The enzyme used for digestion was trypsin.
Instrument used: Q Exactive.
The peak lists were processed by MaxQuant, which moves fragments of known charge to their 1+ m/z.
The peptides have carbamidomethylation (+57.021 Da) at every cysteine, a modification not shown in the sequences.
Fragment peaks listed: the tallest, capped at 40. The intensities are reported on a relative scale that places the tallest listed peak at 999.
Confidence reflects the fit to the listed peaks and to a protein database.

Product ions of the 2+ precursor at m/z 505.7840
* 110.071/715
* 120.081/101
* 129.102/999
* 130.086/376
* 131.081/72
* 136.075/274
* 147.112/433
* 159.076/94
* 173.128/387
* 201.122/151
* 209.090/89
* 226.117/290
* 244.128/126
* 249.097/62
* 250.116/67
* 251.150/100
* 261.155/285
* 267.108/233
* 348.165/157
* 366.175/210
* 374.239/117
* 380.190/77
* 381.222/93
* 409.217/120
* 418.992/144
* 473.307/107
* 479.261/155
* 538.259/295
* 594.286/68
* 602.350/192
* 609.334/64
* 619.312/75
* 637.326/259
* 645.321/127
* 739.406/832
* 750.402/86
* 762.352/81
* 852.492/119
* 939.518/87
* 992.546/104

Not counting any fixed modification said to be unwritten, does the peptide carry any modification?
No, nothing to report.

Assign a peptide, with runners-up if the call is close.
* ASIHEVLNK: confident, 99%

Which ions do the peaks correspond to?
y1 at 147.112; y2 at 261.155; y3 at 374.239; y4 at 473.307; y5 at 602.350; y6 at 739.406; y7 at 852.492; y8 at 939.518; b2 at 159.076; b4 at 409.217; b5 at 538.259; b6 at 637.326; b7 at 750.402; y1-H2O at 129.102; y1-NH3 at 130.086; y2-NH3 at 244.128; b6-H2O at 619.312; a2 at 131.081; a4 at 381.222; a6 at 609.334; int SI-CO at 173.128; int SI at 201.122; int HE-H2O at 249.097; int IH at 251.150; int HE at 267.108; int HEV-H2O at 348.165; int HEV at 366.175; int IHE at 380.190; int IHEV at 479.261; immonium H at 110.071

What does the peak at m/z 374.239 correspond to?
Ion: y3. m/z: 374.239. Corresponds to the last 3 residues (LNK), charge 1+.

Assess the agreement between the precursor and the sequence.
m/z (calc) = 505.7851; error = -2.2 ppm.